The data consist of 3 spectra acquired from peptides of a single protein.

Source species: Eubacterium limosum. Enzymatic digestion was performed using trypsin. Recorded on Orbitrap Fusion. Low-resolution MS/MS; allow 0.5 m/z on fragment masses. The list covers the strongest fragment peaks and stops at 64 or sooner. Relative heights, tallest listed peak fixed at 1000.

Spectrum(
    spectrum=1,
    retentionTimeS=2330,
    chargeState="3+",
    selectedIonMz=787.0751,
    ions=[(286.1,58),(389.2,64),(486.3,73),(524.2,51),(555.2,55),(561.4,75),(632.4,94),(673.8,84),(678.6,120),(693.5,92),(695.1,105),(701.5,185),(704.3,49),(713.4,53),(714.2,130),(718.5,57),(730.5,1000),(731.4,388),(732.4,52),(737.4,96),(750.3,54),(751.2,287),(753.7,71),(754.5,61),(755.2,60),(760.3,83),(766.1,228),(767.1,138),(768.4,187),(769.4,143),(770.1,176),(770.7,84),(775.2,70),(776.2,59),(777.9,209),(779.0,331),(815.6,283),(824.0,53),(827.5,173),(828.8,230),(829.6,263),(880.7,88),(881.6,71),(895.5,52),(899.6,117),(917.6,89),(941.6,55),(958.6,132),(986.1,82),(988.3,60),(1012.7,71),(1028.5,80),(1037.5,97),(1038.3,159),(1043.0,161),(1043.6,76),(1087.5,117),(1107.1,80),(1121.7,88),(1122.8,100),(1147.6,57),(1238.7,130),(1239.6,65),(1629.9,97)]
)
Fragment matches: b3 286.1, y3 389.2, b5 486.3, y9²⁺ 561.4, b13²⁺ 701.5, b7 713.4, y6 730.5, y6 M+1 731.4, b14²⁺ 766.1, y14²⁺ 824.0, y7 829.6, y15²⁺ 880.7, b9 899.6, y8-NH3 941.6, y8 958.6, b18²⁺ 986.1, y17²⁺ 988.3, y18²⁺ 1037.5, b19²⁺ 1043.0, y19²⁺ 1087.5, b20²⁺ 1107.1, y9 1121.7, y20²⁺ 1122.8, b12 1238.7, b12 M+1 1239.6, b15 1629.9
Possible peptides:
  DAVVTNLDAPELYEVPLMLEK - 0.99

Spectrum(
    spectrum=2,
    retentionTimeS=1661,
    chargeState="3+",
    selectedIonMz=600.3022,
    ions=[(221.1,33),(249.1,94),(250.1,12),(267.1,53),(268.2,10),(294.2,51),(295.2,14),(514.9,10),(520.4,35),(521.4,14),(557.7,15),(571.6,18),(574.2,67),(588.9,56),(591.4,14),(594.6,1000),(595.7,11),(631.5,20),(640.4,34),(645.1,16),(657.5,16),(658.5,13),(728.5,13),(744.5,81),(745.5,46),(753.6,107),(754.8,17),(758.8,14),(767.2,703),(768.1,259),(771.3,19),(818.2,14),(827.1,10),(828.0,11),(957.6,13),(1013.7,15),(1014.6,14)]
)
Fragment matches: b2-H2O 249.1, b2 267.1, y2 294.2, y4 520.4, y4 M+1 521.4, parent-H2O³⁺ 594.6, b13-H2O²⁺ 744.5, b13²⁺ 753.6, y13²⁺ 767.2
Possible peptides:
  EHPFFIATQAHPEFK - 0.99

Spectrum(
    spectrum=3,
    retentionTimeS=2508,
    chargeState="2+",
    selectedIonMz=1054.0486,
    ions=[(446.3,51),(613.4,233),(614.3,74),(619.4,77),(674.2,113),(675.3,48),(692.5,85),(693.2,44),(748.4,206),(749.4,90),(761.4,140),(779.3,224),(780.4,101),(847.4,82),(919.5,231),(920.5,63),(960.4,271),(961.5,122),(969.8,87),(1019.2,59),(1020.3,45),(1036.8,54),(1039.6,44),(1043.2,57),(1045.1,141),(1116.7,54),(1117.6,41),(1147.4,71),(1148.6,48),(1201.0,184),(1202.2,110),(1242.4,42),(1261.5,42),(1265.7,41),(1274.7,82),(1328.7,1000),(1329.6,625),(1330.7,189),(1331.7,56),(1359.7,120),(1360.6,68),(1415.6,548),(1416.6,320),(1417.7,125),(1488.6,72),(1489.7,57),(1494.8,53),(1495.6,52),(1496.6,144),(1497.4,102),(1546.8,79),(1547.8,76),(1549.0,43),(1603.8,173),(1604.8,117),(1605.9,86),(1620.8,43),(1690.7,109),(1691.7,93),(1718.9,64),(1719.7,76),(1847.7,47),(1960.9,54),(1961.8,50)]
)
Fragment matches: y5 619.4, b7-H2O 674.2, b7 692.5, y6 748.4, y6 M+1 749.4, b8-H2O 761.4, b8 779.3, b8 M+1 780.4, y7 847.4, y17²⁺ 919.5, y8 960.4, y8 M+1 961.5, parent-H2O²⁺ 1045.1, y10 1116.7, y10 M+1 1117.6, b12 1147.4, b12 M+1 1148.6, b13-H2O 1242.4, y12 1328.7, y12 M+1 1329.6, b14 1359.7, b14 M+1 1360.6, y13 1415.6, y13 M+1 1416.6, b15 1488.6, b15 M+1 1489.7, y14 1546.8, y14 M+1 1547.8, y15 1603.8, y15 M+1 1604.8, y16 1690.7, y16 M+1 1691.7, b17 1718.9, b17 M+1 1719.7, b18 1847.7, b19 1960.9, b19 M+1 1961.8
Possible peptides:
  GLVFSGMSPDGVLVEMVELK - 0.99

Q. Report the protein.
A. CTP synthase (pyrG, A0AAC9QYV7).

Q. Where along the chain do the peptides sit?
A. DAVVTNLDAPELYEVPLMLEK (236-256), GLVFSGMSPDGVLVEMVELK (480-499), EHPFFIATQAHPEFK (500-514).

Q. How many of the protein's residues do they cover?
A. Residues covered: 56; residues in the protein: 540; coverage: 10%.